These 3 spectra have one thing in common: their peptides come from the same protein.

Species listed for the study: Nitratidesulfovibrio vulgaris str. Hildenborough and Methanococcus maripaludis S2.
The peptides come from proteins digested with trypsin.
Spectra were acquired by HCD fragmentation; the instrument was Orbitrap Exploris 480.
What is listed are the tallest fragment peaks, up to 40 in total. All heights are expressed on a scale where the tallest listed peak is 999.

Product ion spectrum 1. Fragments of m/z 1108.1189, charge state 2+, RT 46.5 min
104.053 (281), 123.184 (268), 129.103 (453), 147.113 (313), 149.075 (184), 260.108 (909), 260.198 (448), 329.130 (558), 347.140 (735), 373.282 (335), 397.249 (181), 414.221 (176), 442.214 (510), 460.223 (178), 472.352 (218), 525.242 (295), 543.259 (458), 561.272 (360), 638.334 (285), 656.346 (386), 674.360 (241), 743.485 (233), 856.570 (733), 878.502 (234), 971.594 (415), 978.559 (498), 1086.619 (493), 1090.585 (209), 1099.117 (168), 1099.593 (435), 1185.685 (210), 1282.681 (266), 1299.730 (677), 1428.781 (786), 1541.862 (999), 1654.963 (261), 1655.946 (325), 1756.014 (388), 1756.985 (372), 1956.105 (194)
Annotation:
ion	m/z
y1+ +K	147.113
y2+ +L	260.198
y3+ +L	373.282
y4+ +V	472.352
y6+ +RD	743.485
y7+ +I	856.570
y8+ +D	971.594
y9+ +D	1086.619
y10+ +V	1185.685
y11+ +N	1299.730
y12+ +E	1428.781
y13+ +L	1541.862
y14+ +I	1654.963
y15+ +T	1756.014
y15++	878.502
y17+ +SI	1956.105
y17++	978.559
b2+ +MQ	260.108
b3+ +S	347.140
b4+ +I	460.223
b5+ +T	561.272
b6+ +I	674.360
y1-H2O+	129.103
b3-H2O+	329.130
b4-H2O+	442.214
b5-H2O+	543.259
b6-H2O+	656.346
parent-H2O++	1099.117
parent-NH3++	1099.593
imm M	104.053
First choice: MQSITILENVDDIRDVLLK
Reliability: 0.90
Close rivals: -

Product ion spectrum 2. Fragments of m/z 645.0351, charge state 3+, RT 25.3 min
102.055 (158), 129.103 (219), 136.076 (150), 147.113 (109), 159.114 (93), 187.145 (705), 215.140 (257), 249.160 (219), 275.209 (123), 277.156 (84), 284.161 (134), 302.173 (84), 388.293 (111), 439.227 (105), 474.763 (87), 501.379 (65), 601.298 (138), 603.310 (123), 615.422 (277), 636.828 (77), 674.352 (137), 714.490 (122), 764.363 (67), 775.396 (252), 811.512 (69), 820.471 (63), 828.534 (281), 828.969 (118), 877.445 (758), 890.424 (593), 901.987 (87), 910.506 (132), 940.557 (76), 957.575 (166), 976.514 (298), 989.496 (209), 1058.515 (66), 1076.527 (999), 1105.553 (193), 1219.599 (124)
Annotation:
ion	m/z
y1+ +K	147.113
y2+ +K	275.209
y3+ +L	388.293
y4+ +I	501.379
y5+ +N	615.422
y6+ +V	714.490
y7+ +N	828.534
y8+ +E	957.575
y14++	828.969
y15++ +Y	910.506
b2+ +LY	277.156
b7+	877.445
b7++	439.227
b8+ +V	976.514
b9+ +E	1105.553
b10+ +N	1219.599
y1-H2O+	129.103
y7-NH3+	811.512
y8-NH3+	940.557
y15-NH3++	901.987
b10-H2O++	601.298
a2+	249.160
imm E	102.055
imm Y	136.076
First choice: LYIRDTDVENVNILKK
Reliability: 0.99
Close rivals: -
Probable co-eluting peptide: TLSVDTAEDLAR/2 at m/z 645.84, with b2+ 215.140, b3+ 302.173, y5+ 603.310, y6+ 674.352, y7+ 775.396, y8+ 890.424, y9+ 989.496, y10+ 1076.527

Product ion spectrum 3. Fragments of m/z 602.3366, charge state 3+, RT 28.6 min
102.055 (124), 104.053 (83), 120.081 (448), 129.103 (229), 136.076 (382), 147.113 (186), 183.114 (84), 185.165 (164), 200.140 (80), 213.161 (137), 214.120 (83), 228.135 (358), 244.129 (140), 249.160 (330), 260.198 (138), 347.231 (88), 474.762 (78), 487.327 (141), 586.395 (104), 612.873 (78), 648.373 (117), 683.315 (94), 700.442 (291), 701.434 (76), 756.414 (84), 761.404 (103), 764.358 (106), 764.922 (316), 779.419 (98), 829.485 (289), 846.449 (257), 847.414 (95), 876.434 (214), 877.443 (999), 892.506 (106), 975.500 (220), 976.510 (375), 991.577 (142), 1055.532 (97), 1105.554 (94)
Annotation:
ion	m/z
y1+ +K	147.113
y2+ +L	260.198
y4+ +NI	487.327
y5+ +V	586.395
y6+ +N	700.442
y7+ +E	829.485
y13++	764.922
y14++ +Y	846.449
b7+	877.443
b8+ +V	976.510
b9+ +E	1105.554
y1-H2O+	129.103
y13-NH3++	756.414
a2+	249.160
int NI-CO	200.140
int NV	214.120
int NI	228.135
imm E	102.055
imm Y	136.076
First choice: LYIRDTDVENVNILK
Reliability: 0.99
Close rivals: -

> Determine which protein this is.
Flavoprotein related protein (MMP1167, Q6LY26, Methanococcus maripaludis).

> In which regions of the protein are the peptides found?
LYIRDTDVENVNILK (145-159), LYIRDTDVENVNILKK (145-160), MQSITILENVDDIRDVLLK (161-179).

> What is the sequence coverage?
The protein has 184 residues and they cover 35 of them (19%).